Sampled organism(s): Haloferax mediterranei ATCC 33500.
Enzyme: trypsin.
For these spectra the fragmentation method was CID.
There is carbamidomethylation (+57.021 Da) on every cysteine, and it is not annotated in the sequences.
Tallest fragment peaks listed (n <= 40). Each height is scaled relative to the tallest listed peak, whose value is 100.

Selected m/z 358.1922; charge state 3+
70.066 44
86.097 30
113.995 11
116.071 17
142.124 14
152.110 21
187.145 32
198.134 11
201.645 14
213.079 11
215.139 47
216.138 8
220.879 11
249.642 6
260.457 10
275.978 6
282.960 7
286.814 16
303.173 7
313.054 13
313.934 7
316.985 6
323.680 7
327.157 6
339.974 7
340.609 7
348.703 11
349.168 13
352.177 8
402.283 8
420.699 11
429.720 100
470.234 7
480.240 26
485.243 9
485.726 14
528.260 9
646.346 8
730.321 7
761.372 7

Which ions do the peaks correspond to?
imm P 70.066; imm L/I 86.097; y2^2 152.110; a2 187.145; y3^2 201.645; b2 215.139; y7^3 286.814; y5^2 323.680; y3 402.283; y7^2 429.720; y8^2 480.240; y5 646.346; y6 761.372

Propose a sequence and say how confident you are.
LTPDEDVRK (prob. 99%)